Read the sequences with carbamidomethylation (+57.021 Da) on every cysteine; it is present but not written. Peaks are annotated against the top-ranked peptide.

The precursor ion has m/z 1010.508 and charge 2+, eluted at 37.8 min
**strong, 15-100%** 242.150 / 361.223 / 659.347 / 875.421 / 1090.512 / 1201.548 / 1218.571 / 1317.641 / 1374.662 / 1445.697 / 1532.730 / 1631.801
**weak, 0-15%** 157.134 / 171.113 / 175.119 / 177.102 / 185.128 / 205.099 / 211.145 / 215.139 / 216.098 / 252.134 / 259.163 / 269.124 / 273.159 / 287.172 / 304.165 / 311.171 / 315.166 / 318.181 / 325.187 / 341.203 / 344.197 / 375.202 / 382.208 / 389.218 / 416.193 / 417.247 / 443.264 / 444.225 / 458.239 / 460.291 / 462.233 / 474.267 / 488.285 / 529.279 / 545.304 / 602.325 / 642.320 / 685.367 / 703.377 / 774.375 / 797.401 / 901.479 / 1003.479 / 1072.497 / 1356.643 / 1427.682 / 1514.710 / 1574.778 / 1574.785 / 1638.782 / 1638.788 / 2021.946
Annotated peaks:
175.119 → y1 +R
304.165 → y2 +E
417.247 → y3 +L
474.267 → y4 +G
545.304 → y5 +A
602.325 → y6 +G
659.347 → y7 +G
774.375 → y8 +D
875.421 → y9 +T
1003.479 → y10 +Q
1090.512 → y11 +S
1218.571 → y12 +Q
1317.641 → y13 +V
1374.662 → y14 +G
1445.697 → y15 +A
1532.730 → y16 +S
1631.801 → y17 +V
185.128 → b2 +AL
242.150 → b3 +G
389.218 → b4 +F
488.285 → b5 +V
703.377 → b8 +SAG
642.320 → y7-NH3
1072.497 → y11-H2O
1201.548 → y12-NH3
1356.643 → y14-H2O
1427.682 → y15-H2O
1514.710 → y16-H2O
685.367 → b8-H2O
157.134 → a2
361.223 → a4
460.291 → a5
171.113 → LG internal
177.102 → GF-CO internal
205.099 → GF internal
216.098 → QS internal
315.166 → VQS internal
318.181 → LGF internal
Peptide candidates:
- ALGFVSAGVQSQTDGGAGLER | confident, 99%
Mods: none | Formula: C85H138N26O31 | Theoretical neutral mass: 2019.0021 Da | Share of listed intensity explained: 86% | Backbone bonds with an ion: 19 of 20 | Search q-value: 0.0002 | Source protein: Pre-mRNA-splicing factor SYF1 (LOC112286419, A9SYX9) | Neutral mass: 2019.001 Da

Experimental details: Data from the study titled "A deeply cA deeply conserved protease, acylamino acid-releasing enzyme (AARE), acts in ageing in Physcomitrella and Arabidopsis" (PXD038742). Protease used: trypsin. The instrument used was Q Exactive.